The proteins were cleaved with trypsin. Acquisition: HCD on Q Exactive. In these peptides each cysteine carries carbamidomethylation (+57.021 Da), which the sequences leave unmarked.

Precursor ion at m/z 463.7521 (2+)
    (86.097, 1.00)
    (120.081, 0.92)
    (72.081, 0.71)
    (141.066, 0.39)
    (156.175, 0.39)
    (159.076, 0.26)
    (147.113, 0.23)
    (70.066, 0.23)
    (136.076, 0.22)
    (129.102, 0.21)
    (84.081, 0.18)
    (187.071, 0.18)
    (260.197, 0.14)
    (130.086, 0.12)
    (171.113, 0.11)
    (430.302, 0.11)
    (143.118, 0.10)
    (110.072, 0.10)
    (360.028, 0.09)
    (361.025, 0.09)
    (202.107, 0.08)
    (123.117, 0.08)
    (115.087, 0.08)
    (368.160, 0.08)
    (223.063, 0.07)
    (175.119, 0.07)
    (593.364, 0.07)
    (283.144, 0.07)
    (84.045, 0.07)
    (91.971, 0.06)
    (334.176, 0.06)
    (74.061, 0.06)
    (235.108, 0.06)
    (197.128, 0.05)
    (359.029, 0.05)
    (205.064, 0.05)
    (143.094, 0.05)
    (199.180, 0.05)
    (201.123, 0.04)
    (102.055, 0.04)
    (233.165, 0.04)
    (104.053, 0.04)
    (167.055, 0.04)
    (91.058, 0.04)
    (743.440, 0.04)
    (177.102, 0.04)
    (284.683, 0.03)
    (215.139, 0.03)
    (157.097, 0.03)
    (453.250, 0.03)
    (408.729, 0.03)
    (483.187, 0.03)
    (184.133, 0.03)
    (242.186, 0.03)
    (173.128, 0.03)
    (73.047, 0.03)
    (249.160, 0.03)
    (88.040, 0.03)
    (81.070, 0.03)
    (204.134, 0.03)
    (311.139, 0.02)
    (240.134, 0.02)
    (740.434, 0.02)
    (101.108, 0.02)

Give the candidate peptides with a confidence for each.
ADFYGILK
Assignment confidence: very strong, 99%

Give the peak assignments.
147.113 is y1 | 260.197 is y2 | 430.302 is y4 | 593.364 is y5 | 740.434 is y6 | 187.071 is b2 | 129.102 is y1-H2O | 130.086 is y1-NH3 | 242.186 is y2-H2O | 159.076 is a2 | 143.118 is int GI-CO | 171.113 is int GI | 283.144 is int FY-CO | 311.139 is int FY | 334.176 is int YGI | 368.160 is int FYG | 483.187 is int DFYG | 84.081 is Imm-K-NH3 | 86.097 is Imm-L/I | 88.040 is Imm-D | 101.108 is Imm-K | 120.081 is Imm-F | 136.076 is Imm-Y

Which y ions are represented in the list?
y1, y2, y4, y5 and y6.

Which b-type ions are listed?
b2.